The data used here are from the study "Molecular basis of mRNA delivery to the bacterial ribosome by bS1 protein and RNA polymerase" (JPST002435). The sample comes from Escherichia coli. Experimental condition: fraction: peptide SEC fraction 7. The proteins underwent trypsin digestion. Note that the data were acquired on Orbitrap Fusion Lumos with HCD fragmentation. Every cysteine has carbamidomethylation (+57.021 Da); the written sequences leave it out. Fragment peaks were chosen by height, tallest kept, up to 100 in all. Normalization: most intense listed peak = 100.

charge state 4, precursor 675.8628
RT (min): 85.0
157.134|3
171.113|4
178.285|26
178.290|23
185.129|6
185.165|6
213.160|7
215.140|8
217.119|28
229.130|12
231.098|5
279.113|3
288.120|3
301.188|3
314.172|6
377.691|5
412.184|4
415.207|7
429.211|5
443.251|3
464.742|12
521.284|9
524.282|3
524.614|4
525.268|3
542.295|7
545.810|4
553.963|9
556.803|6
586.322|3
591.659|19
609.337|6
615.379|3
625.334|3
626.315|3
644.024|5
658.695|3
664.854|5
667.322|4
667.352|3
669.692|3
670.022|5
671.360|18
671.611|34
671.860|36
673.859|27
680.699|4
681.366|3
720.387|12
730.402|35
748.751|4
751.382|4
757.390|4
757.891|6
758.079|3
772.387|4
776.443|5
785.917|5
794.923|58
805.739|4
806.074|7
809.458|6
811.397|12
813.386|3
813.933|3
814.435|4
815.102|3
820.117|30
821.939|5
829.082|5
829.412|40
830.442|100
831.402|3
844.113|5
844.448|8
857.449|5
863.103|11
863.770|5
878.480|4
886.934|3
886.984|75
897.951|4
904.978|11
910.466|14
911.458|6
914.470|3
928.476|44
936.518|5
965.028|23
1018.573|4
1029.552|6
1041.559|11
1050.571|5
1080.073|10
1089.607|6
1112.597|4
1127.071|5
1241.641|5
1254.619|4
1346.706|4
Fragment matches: [(776.443, "y6"), (1018.573, "y8 +LE"), (1089.607, "y9 +A"), (609.337, "y10++ +Q"), (1346.706, "y11 +E"), (673.859, "y11++"), (730.402, "y12++ +I"), (794.923, "y13++ +E"), (830.442, "y14++ +A"), (553.963, "y14+++"), (886.984, "y15++ +L"), (591.659, "y15+++"), (936.518, "y16++ +V"), (965.028, "y17++ +G"), (1029.552, "y18++ +E"), (1080.073, "y19++ +T"), (720.387, "y19+++"), (758.079, "y20+++ +L"), (815.102, "y22+++ +NG"), (844.113, "y23+++ +S"), (171.113, "b2 +LG"), (429.211, "b5 +SNG"), (542.295, "b6 +L"), (772.387, "b8 +TE"), (829.412, "b9 +G"), (928.476, "b10 +V"), (1041.559, "b11 +L"), (1112.597, "b12 +A"), (1241.641, "b13 +E"), (664.854, "y11-H2O++"), (785.917, "y13-H2O++"), (412.184, "b5-NH3"), (524.282, "b6-H2O"), (525.268, "b6-NH3"), (625.334, "b7-H2O"), (626.315, "b7-NH3"), (811.397, "b9-H2O"), (910.466, "b10-H2O"), (911.458, "b10-NH3"), (671.360, "p-H2O++++"), (671.611, "p-NH3++++"), (157.134, "internal LA-CO"), (185.129, "internal LA"), (185.165, "internal VL-CO"), (213.160, "internal VL"), (215.140, "internal LT"), (231.098, "internal TE"), (288.120, "internal TEG"), (314.172, "internal LAE"), (671.860, "p-NH3++++ 13C"), (844.448, "y23+++ 13C")]
Best hit: LGSNGLTEGVLAEIEQALEHHELIK, secure
PTMs: none; Formula: C118H194N32O40; Monoisotopic mass: 2699.4130 Da; Cleavages seen: 16 of 24; Organism: Escherichia coli; Order not shown by the fragments: L1-G2, N4-G5, L18-E19, H20-K25